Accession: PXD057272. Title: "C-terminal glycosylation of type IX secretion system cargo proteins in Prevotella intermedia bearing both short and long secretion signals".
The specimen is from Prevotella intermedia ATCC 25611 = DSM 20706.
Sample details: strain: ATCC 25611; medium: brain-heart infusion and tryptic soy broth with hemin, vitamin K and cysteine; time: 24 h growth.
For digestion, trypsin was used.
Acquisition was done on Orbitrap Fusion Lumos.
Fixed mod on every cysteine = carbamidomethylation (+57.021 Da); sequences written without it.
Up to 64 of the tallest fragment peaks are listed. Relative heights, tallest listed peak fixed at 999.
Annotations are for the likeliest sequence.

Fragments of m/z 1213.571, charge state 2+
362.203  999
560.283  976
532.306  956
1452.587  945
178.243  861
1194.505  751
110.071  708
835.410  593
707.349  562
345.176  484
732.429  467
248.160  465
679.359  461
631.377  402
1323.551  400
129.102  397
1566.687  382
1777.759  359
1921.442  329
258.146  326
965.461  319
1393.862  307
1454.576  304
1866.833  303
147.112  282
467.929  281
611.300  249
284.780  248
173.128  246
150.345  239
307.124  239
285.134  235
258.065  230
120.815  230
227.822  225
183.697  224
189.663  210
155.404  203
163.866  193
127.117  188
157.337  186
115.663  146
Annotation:
| m/z | ion |
|---|---|
| 147.112 | y1 +K |
| 248.160 | y2 +T |
| 362.203 | y3 +N |
| 532.306 | y5 +GI |
| 631.377 | y6 +V |
| 732.429 | y7 +T |
| 560.283 | b5 |
| 707.349 | b6 +F |
| 835.410 | b7 +Q |
| 1194.505 | b10 +EDD |
| 1323.551 | b11 +E |
| 1452.587 | b12 +E |
| 129.102 | y1-H2O |
| 345.176 | y3-NH3 |
| 1777.759 | b15-H2O |
| 679.359 | a6 |
| 258.146 | internal TVG |
| 285.134 | internal HF |
| 110.071 | Imm-H |
What it could be:
  [-18.0106]-EIPTHFQEDDEEIETVGINTK (prob. 40%)
  other (prob. 60%)
Measured neutral mass: 2425.127 Da